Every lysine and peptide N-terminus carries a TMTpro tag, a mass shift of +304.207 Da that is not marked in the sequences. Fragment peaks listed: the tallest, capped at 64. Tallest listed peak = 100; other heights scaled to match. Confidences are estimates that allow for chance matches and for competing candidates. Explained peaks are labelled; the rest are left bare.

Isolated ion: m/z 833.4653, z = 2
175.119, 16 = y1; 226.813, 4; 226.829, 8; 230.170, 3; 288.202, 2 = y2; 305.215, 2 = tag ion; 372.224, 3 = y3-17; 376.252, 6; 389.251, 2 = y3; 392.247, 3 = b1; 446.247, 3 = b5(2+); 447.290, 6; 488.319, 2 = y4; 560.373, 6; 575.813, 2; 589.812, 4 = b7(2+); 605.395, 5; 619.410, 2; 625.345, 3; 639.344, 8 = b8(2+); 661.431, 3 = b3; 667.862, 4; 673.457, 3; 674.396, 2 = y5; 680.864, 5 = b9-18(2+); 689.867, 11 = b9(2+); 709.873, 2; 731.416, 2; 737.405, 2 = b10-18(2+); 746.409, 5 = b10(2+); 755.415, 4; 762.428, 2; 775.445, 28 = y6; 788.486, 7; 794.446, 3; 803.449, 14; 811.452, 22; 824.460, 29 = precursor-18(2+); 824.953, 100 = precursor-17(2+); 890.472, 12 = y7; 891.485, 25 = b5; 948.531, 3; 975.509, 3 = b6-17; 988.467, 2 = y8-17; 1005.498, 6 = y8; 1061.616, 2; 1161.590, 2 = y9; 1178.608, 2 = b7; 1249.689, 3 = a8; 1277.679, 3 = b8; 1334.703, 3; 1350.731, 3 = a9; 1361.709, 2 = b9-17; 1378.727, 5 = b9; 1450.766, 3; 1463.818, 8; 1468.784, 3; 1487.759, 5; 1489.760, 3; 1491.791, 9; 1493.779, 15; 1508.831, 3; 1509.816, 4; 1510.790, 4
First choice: SLRDDTWVTLR [99%]
Calculated mass: 1664.9171 Da
Explained intensity: 64%
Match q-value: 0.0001
Measured neutral mass: 1664.916 Da

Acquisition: Proteolysis was carried out with trypsin. These spectra were measured on Orbitrap Fusion Lumos.